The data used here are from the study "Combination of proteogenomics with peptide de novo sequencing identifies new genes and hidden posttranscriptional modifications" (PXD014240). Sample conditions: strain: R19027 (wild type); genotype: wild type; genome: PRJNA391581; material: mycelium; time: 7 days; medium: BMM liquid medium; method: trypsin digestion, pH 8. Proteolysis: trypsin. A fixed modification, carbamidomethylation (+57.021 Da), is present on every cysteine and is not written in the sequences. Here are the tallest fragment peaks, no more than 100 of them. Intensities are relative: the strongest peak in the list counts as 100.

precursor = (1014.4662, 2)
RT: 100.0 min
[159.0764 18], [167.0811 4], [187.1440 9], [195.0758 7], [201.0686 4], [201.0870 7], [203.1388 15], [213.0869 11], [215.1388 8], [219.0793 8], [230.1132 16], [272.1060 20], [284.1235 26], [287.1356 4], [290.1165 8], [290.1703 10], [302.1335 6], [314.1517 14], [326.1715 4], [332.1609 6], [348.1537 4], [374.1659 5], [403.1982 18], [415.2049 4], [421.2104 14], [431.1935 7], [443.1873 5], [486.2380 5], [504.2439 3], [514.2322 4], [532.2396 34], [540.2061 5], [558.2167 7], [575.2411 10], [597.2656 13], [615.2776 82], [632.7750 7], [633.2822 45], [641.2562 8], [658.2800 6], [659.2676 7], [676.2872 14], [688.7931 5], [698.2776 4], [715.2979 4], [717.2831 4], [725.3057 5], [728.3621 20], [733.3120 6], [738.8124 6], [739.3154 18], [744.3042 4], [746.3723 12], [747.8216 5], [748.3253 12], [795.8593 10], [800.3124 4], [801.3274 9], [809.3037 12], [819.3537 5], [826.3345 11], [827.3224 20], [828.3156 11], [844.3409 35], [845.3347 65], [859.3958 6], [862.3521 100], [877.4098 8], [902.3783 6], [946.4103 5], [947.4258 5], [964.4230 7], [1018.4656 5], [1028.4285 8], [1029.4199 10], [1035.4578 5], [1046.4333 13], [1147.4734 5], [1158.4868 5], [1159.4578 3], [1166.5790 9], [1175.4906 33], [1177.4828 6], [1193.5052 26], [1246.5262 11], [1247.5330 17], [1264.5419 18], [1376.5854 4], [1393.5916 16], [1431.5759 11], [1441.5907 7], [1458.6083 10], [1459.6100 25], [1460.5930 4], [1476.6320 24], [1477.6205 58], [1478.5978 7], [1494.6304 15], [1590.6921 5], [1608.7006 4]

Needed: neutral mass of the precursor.
2026.918 Da, which is the difference m/z − 1.00728 multiplied by 2.

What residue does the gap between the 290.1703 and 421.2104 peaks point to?
The gap is 131.0401, which matches methionine (M), residue mass 131.0405.

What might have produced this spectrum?
TQGSSNTGEPSFAETIMSAL (95%)

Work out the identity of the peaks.
internal TG at 159.0764; internal TI-CO at 187.1440; internal MS-H2O at 201.0686; internal AE at 201.0870; y2 at 203.1388; b2-NH3 at 213.0869; internal TI at 215.1388; internal MS at 219.0793; b2 at 230.1132; internal MSA-H2O at 272.1060; internal GEP at 284.1235; b3 at 287.1356; internal MSA at 290.1165; y3 at 290.1703; internal AET at 302.1335; internal PSF-H2O at 314.1517; internal PSF at 332.1609; internal FAE at 348.1537; b4 at 374.1659; y4-H2O at 403.1982; y4 at 421.2104; b5-H2O at 443.1873; internal PSFAE at 532.2396; b6-NH3 at 558.2167; b6 at 575.2411; internal PSFAET at 633.2822; b7-H2O at 658.2800; b7-NH3 at 659.2676; b7 at 676.2872; b8-H2O at 715.2979; b8 at 733.3120; y7-H2O at 746.3723; b9-H2O at 844.3409; b9 at 862.3521; b11-H2O at 1028.4285; b11-NH3 at 1029.4199; b11 at 1046.4333; y11 at 1166.5790; b12-H2O at 1175.4906; b12 at 1193.5052; b13-H2O at 1246.5262; b13 at 1264.5419; b14 at 1393.5916; b15-H2O at 1476.6320; b15 at 1494.6304; b16-NH3 at 1590.6921

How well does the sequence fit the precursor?
The m/z should be 1014.4650 in theory, so the error is +1.2 ppm.

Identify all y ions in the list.
y2, y3, y4 and y11.